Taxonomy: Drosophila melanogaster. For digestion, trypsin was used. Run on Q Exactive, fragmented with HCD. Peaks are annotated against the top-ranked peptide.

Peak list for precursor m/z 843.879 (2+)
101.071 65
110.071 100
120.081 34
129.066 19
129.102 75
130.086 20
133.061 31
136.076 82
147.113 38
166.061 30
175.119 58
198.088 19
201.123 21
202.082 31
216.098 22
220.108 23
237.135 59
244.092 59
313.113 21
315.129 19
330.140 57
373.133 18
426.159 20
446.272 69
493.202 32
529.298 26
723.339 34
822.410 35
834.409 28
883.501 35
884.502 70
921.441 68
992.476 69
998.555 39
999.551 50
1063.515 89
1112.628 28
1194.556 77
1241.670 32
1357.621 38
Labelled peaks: 175.119 [y1], 446.272 [y4], 834.409 [y7], 921.441 [y8], 992.476 [y9], 1063.515 [y10], 1194.556 [y11], 1357.621 [y12], 202.082 [b2], 330.140 [b3], 493.202 [b4], 313.113 [b3-NH3], 101.071 [immonium Q], 136.076 [immonium Y]
Peptide: SNQYMAASSWDGTLR (99%)
Modified residues: none; Monoisotopic mass: 1685.7468 Da; Bonds covered: 9 of 14; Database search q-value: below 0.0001; From protein: Mitotic checkpoint control protein (Bub3, O76523); Measured neutral mass: 1685.743 Da; Residues whose order the peaks leave open: S1-N2, S9-D11, G12-L14